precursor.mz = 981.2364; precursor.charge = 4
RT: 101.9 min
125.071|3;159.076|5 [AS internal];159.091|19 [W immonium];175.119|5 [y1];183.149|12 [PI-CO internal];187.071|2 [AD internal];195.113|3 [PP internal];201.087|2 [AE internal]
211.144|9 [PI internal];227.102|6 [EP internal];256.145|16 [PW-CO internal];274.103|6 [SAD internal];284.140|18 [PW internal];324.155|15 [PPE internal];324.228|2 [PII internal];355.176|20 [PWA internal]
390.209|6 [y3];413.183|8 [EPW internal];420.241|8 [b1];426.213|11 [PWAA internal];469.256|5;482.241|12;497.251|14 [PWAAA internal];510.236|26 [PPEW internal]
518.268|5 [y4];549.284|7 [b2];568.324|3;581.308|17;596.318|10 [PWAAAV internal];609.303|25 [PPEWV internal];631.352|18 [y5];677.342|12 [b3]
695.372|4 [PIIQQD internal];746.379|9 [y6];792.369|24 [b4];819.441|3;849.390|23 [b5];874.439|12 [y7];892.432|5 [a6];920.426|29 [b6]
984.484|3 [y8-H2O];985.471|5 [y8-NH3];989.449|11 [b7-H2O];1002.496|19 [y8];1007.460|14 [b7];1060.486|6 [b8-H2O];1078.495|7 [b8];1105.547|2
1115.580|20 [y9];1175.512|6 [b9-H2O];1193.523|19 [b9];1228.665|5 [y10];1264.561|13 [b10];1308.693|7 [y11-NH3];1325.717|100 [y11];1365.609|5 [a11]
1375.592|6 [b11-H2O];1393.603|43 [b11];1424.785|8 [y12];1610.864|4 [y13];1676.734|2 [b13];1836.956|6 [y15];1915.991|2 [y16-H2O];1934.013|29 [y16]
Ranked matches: {"(+304.21)-DEQDGASADAEPWAAAVPPEWVPIIQQDIQSQR": "near certain, 99%"}
Molecular formula: C166[13C]7H262N44[15N]2O58 | Cleavages seen: 26 of 32 | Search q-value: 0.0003 | Precursor neutral mass: 3920.916 Da | Order taken from the database: P12-W13, A14-V17, P19-E20, S31-Q32

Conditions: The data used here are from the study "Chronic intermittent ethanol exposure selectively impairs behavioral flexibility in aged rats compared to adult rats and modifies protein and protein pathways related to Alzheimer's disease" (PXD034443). The sample was prepared from Rattus norvegicus. Recorded for this sample: material: hippocampus; time: young adult (8 weeks old at start); tmt mix: ethanol gavage and water gavage rats; fraction: 15. Digest: trypsin. Instrument = Q Exactive HF.